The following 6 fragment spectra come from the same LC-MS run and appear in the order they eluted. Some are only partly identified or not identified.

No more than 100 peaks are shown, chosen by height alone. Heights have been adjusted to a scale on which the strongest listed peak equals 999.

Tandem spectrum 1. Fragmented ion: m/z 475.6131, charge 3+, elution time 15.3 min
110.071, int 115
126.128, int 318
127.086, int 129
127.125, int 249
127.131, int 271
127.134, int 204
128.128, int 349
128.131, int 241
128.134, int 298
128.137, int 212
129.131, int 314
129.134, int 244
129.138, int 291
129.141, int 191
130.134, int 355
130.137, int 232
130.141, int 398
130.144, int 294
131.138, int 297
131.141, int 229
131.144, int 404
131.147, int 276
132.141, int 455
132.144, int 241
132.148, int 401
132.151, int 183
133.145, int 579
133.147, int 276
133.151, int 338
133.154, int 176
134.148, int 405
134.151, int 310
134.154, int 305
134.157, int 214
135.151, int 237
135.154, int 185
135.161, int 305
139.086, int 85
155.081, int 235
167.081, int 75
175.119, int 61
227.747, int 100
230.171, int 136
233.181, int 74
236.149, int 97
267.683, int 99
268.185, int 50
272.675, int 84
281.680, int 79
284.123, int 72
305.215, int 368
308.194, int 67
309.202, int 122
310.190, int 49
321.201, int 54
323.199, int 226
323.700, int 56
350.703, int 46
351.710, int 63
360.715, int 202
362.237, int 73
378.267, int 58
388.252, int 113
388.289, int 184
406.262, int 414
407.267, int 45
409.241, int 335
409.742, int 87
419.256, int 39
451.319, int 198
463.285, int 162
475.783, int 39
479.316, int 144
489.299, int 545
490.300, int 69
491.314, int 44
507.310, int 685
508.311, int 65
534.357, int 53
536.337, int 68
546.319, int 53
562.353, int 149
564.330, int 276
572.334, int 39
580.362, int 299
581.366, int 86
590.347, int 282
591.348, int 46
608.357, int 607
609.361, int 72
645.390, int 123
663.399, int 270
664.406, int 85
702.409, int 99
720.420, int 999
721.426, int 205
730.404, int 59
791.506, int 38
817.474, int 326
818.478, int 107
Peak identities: 720.420 [y_4], 507.310 [b_2], 608.357 [b_3], 133.145 [reporter ion], 489.299 [b_2-H2O], 132.141 [reporter ion], 406.262 [b_1], 134.148 [reporter ion], 131.144 [reporter ion], 132.148 [reporter ion], 130.141 [reporter ion], 305.215 [cleaved tag], 130.134 [reporter ion], 128.128 [reporter ion], 133.151 [reporter ion], 409.241 [y_5++], 817.474 [y_5], 126.128 [reporter ion], 129.131 [reporter ion], 134.151 [reporter ion], 135.161 [reporter ion], 134.154 [reporter ion], 580.362 [a_3], 128.134 [reporter ion], 131.138 [reporter ion], 130.144 [reporter ion], 129.138 [reporter ion], 590.347 [b_3-H2O], 131.147 [reporter ion], 133.147 [reporter ion], 127.131 [reporter ion], 663.399 [y_3], 127.125 [reporter ion], 129.134 [reporter ion], 128.131 [reporter ion], 132.144 [reporter ion], 135.151 [reporter ion], 155.081 [internal PG], 130.137 [reporter ion], 131.141 [reporter ion], 323.199 [y_3-H2O++], 134.157 [reporter ion], 128.137 [reporter ion], 721.426 [y_4 iso1], 127.134 [reporter ion], 360.715 [y_4++], 451.319 [y_1], 129.141 [reporter ion], 135.154 [reporter ion], 132.151 [reporter ion], 133.154 [reporter ion], 479.316 [a_2], 127.086 [internal PG-CO], 645.390 [y_3-H2O], 818.478 [y_5 iso1], 267.683 [y_2++], 702.409 [y_4-H2O], 409.742 [y_5++ iso1], 581.366 [a_3 iso1], 664.406 [y_3 iso1], 609.361 [b_3 iso1], 284.123 [internal PGE], 490.300 [b_2-H2O iso1], 508.311 [b_2 iso1], 351.710 [y_4-H2O++], 378.267 [a_1], 323.700 [y_3-H2O++ iso1], 534.357 [y_2], 268.185 [y_2++ iso1], 591.348 [b_3-H2O iso1], 407.267 [b_1 iso1]
Candidate peptides:
1. [TMTpro]-TTTPGET[Dehydrated]K[TMTpro] (85%)
2. anything else (15%)
PTMs: a TMTpro tag on the N-terminus, dehydration on T7 and a TMTpro tag on K8; Molecular formula: C50[13C]14H107N11[15N]4O20; Precursor error: +0.5 ppm

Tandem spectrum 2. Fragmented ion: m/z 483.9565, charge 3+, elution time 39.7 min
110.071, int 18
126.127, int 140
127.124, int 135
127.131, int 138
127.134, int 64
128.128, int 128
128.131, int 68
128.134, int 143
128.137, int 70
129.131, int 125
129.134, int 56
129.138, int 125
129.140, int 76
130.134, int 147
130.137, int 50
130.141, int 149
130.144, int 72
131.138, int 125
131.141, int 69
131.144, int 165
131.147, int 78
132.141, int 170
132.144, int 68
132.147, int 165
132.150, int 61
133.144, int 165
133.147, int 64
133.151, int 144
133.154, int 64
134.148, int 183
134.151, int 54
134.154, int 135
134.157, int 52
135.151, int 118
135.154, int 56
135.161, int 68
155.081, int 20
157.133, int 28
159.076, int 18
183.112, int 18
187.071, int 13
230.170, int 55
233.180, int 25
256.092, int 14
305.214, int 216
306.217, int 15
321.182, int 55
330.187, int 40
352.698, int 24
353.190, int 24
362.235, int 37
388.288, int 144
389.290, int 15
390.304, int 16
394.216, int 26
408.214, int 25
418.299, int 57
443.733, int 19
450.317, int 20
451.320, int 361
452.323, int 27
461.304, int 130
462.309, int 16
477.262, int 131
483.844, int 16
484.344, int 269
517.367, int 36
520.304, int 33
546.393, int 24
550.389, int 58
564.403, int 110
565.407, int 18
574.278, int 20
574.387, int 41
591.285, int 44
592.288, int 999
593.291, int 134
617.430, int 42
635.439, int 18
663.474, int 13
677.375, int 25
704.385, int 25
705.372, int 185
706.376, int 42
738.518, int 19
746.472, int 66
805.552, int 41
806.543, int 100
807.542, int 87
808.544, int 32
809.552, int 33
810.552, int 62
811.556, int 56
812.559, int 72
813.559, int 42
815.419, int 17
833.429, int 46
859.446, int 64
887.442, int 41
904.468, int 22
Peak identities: -
Candidate peptides: unidentified

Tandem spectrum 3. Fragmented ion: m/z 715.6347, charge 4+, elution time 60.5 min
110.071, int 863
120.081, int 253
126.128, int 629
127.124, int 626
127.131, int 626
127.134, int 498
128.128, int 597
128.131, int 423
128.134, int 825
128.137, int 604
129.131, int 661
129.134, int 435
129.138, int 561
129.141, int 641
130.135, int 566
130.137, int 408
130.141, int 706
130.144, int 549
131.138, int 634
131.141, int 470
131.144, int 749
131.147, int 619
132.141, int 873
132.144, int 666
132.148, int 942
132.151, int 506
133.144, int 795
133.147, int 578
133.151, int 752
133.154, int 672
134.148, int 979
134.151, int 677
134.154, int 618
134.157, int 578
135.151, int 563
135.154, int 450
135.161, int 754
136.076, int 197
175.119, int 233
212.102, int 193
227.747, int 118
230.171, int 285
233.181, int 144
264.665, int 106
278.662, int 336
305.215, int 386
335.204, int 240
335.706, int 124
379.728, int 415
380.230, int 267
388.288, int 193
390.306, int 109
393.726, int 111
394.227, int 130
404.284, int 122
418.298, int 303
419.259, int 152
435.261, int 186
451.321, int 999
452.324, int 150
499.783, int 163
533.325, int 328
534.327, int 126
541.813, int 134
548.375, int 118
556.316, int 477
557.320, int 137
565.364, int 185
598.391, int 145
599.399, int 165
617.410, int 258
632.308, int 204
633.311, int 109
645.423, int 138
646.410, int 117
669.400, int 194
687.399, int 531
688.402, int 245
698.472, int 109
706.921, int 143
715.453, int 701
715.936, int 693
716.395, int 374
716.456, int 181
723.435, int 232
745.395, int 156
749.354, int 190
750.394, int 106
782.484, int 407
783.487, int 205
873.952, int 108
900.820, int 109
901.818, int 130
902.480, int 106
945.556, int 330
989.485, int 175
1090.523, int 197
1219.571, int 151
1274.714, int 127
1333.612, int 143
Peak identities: 451.321 [y_1], 134.148 [reporter ion], 132.148 [reporter ion], 132.141 [reporter ion], 110.071 [H immonium], 128.134 [reporter ion], 133.144 [reporter ion], 135.161 [reporter ion], 133.151 [reporter ion], 131.144 [reporter ion], 130.141 [reporter ion], 134.151 [reporter ion], 133.154 [reporter ion], 132.144 [reporter ion], 129.131 [reporter ion], 129.141 [reporter ion], 131.138 [reporter ion], 126.128 [reporter ion], 127.124 [reporter ion], 127.131 [reporter ion], 131.147 [reporter ion], 134.154 [reporter ion], 128.137 [reporter ion], 128.128 [reporter ion], 133.147 [reporter ion], 134.157 [reporter ion], 130.135 [reporter ion], 135.151 [reporter ion], 129.138 [reporter ion], 130.144 [reporter ion], 132.151 [reporter ion], 127.134 [reporter ion], 556.316 [b_2], 131.141 [reporter ion], 135.154 [reporter ion], 129.134 [reporter ion], 128.131 [reporter ion], 130.137 [reporter ion], 782.484 [b_4], 305.215 [cleaved tag], 278.662 [b_2++], 335.204 [b_3++], 723.435 [y_4], 783.487 [b_4 iso1], 669.400 [b_3], 565.364 [y_2], 419.259 [b_1], 452.324 [y_1 iso1], 557.320 [b_2 iso1], 335.706 [b_3++ iso1], 873.952 [b_13-NH3++]
Candidate peptides:
1. [TMTpro]-NHILPPM[Oxidation]DHSTISLQMGTNK[TMTpro] at M+1 (80%)
2. [TMTpro]-NHILPPMDHSTISLQM[Oxidation]GTNK[TMTpro] at M+1 (5%)
3. anything else (15%)
The doubt is over which residue is modified.

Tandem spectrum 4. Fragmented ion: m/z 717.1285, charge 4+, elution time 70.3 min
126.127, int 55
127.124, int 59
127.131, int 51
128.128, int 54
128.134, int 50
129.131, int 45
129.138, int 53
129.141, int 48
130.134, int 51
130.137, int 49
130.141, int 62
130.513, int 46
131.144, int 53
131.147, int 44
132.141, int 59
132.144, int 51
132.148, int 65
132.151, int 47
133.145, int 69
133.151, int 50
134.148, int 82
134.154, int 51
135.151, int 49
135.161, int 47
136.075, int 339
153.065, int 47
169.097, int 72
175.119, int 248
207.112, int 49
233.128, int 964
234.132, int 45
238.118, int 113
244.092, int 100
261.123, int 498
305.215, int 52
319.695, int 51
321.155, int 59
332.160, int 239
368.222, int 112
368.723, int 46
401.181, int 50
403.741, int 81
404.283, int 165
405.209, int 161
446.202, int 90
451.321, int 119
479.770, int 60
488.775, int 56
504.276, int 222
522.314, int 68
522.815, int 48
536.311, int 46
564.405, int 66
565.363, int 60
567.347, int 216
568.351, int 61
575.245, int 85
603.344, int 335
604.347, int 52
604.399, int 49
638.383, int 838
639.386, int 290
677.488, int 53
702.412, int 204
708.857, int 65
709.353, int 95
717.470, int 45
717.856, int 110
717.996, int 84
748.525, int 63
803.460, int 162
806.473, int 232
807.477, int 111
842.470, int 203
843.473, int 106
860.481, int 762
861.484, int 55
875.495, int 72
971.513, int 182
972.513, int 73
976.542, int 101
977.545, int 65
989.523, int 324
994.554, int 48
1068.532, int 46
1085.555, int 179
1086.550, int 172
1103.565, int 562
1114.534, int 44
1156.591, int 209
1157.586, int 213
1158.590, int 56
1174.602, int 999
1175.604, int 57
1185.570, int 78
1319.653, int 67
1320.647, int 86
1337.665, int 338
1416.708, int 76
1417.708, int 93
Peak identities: -
Candidate peptides: not identified

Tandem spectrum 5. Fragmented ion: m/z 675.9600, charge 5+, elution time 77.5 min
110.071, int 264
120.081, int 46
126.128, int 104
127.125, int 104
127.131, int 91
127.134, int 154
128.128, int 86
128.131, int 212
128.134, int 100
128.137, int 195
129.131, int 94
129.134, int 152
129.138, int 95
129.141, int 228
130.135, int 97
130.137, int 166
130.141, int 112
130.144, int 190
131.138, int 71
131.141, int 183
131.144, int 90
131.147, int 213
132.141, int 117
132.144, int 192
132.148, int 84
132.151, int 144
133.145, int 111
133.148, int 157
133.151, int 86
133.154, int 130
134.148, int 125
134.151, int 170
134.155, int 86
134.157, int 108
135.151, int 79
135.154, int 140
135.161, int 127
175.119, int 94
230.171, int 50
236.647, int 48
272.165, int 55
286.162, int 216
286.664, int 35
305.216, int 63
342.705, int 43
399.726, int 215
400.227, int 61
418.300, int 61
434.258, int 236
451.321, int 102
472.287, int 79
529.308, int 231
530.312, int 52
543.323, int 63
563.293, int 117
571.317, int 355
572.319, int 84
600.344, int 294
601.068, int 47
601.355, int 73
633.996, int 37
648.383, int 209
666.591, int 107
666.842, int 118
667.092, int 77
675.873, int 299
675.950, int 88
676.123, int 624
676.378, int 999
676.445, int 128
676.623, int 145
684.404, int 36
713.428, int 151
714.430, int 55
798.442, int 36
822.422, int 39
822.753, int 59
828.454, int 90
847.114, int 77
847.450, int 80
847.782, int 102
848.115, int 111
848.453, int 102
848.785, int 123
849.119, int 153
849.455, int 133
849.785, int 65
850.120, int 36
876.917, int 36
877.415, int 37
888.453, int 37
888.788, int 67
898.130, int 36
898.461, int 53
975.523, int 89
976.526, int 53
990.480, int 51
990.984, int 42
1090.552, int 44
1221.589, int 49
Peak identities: 600.344 [y_6], 110.071 [H immonium], 529.308 [y_5], 129.141 [reporter ion], 131.147 [reporter ion], 128.131 [reporter ion], 128.137 [reporter ion], 132.144 [reporter ion], 130.144 [reporter ion], 131.141 [reporter ion], 134.151 [reporter ion], 130.137 [reporter ion], 133.148 [reporter ion], 127.134 [reporter ion], 129.134 [reporter ion], 713.428 [y_7], 132.151 [reporter ion], 135.154 [reporter ion], 133.154 [reporter ion], 135.161 [reporter ion], 134.148 [reporter ion], 132.141 [reporter ion], 130.141 [reporter ion], 133.145 [reporter ion], 134.157 [reporter ion], 126.128 [reporter ion], 127.125 [reporter ion], 128.134 [reporter ion], 130.135 [reporter ion], 129.138 [reporter ion], 129.131 [reporter ion], 175.119 [y_1], 127.131 [reporter ion], 828.454 [y_8], 131.144 [reporter ion], 975.523 [y_9], 128.128 [reporter ion], 134.155 [reporter ion], 133.151 [reporter ion], 132.148 [reporter ion], 472.287 [y_4], 135.151 [reporter ion], 131.138 [reporter ion], 305.216 [cleaved tag], 714.430 [y_7 iso1], 976.526 [y_9 iso1], 530.312 [y_5 iso1], 1221.589 [y_11], 236.647 [y_4++], 120.081 [F immonium], 1090.552 [y_10]
Candidate peptides:
1. [TMTpro]-TGYK[TMTpro]REHINLGC[Carbamidomethyl]DMDFDIAGPSIR at M+2 (80%)
2. [TMTpro]-TGYK[TMTpro]REHIN[Deamidated]LGC[Carbamidomethyl]DMDFDIAGPSIR at M+1 (5%)
A deamidated peptide is hard to tell from a heavier isotope of the unmodified one.

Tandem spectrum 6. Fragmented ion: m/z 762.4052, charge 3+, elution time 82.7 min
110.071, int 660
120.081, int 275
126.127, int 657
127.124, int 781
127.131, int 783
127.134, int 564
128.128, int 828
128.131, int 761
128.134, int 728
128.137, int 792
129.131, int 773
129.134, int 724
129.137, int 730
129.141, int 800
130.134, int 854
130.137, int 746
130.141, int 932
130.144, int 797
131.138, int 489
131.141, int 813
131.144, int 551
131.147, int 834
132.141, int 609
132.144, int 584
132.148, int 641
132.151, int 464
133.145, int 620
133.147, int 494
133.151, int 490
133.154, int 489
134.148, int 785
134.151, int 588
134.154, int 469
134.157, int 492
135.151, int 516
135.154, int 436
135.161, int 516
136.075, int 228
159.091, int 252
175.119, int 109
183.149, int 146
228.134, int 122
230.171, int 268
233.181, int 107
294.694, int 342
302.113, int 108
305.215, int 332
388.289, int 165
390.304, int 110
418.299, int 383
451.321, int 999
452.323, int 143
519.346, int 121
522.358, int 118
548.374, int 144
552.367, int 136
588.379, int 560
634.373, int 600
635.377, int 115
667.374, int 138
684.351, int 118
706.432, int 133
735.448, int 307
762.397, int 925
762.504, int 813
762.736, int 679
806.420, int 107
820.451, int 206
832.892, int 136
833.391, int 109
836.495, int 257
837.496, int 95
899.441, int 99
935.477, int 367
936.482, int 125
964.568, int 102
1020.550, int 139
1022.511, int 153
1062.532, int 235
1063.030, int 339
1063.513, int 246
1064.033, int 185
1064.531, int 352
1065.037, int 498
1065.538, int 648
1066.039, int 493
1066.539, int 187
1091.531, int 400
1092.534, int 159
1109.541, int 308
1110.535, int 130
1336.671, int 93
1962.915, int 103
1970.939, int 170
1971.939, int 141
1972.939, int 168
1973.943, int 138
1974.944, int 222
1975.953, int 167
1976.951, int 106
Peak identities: 451.321 [y_1], 130.141 [reporter ion], 762.397 [prec+++], 130.134 [reporter ion], 131.147 [reporter ion], 128.128 [reporter ion], 131.141 [reporter ion], 129.141 [reporter ion], 130.144 [reporter ion], 128.137 [reporter ion], 134.148 [reporter ion], 127.131 [reporter ion], 127.124 [reporter ion], 129.131 [reporter ion], 128.131 [reporter ion], 130.137 [reporter ion], 129.137 [reporter ion], 128.134 [reporter ion], 129.134 [reporter ion], 762.736 [prec+++ iso1], 126.127 [reporter ion], 132.148 [reporter ion], 133.145 [reporter ion], 132.141 [reporter ion], 134.151 [reporter ion], 132.144 [reporter ion], 127.134 [reporter ion], 131.144 [reporter ion], 135.161 [reporter ion], 135.151 [reporter ion], 133.147 [reporter ion], 134.157 [reporter ion], 133.151 [reporter ion], 131.138 [reporter ion], 133.154 [reporter ion], 134.154 [reporter ion], 132.151 [reporter ion], 135.154 [reporter ion], 305.215 [cleaved tag], 136.075 [Y immonium], 452.323 [y_1 iso1], 522.358 [y_2], 684.351 [b_3], 899.441 [b_5]
Candidate peptides:
1. [TMTpro]-SYESQIEVMAAEVAK[TMTpro] and a sodium ion in place of a proton (+21.982 Da), position not fixed by the fragments (90%)

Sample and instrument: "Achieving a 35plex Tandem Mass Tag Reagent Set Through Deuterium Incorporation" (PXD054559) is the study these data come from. The sample was sourced from Homo sapiens. Sample conditions: material: cells. The proteins had been digested by trypsin. Fragmented by HCD.